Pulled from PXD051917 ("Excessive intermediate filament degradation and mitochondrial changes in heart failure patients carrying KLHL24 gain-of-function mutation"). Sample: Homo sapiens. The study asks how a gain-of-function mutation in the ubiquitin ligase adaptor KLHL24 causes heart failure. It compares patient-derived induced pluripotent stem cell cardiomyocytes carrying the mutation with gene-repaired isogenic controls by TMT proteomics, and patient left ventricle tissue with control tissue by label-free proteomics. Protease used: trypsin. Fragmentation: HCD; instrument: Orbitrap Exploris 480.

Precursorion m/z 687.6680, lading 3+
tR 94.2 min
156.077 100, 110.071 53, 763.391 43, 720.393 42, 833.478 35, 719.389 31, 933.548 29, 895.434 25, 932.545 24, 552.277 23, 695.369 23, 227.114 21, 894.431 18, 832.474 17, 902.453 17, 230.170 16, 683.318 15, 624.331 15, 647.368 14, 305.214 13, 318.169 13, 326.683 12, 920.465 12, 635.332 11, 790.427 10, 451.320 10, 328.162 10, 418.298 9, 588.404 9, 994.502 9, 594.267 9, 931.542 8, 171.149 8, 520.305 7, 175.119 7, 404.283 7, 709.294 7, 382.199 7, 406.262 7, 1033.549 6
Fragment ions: y1+ = 175.119, y6+ = 594.267, y7+ = 709.294, b3+ = 624.331, b4+ = 695.369, whole tag = 305.214
Sequences that fit:
#1 [TMTpro]-GFDALQESSLDSGMSGR: fairly confident
Modifications: a TMTpro tag on the N-terminus; Intensity explained: 10%; Cleavages seen: 5 of 16; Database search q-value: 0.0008; Precursor neutral mass: 2059.982 Da